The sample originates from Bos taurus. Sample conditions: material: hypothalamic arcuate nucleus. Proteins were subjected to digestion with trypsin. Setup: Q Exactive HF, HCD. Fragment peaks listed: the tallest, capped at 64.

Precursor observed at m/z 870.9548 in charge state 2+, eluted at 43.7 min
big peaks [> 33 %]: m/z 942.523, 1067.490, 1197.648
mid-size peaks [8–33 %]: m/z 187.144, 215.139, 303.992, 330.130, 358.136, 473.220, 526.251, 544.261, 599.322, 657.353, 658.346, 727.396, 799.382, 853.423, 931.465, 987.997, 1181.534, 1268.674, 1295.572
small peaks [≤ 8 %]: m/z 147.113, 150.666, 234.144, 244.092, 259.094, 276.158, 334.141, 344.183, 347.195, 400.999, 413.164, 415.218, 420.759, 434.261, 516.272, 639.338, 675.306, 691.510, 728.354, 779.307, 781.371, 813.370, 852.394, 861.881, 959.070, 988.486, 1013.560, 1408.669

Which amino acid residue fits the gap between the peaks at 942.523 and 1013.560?
The spacing comes out at 71.037. That corresponds to alanine (A), residue mass 71.037.

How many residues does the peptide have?
Residues: 17.

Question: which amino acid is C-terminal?
That is lysine (K).

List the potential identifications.
TLEEAPSAPPQSVTVSK, 99%

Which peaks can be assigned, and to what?
1197.648 (y12), 942.523 (y9), 526.251 (b5-H2O), 599.322 (y12++), 330.130 (internal-EEA), 187.144 (a2), 1268.674 (y13), 215.139 (b2), 544.261 (b5), 799.382 (b8), 473.220 (b4), 147.113 (y1), 1013.560 (y10), 434.261 (y4), 781.371 (b8-H2O), 259.094 (internal-EE), 344.183 (b3), 234.144 (y2), 728.354 (b7)
Likely interfering peptide: VSM(+15.99)INNPSEDISYEK (2+), giving 276.158 (y2), 334.141 (b3), 639.338 (y5), 1067.490 (y9), 1181.534 (y10), 1295.572 (y11)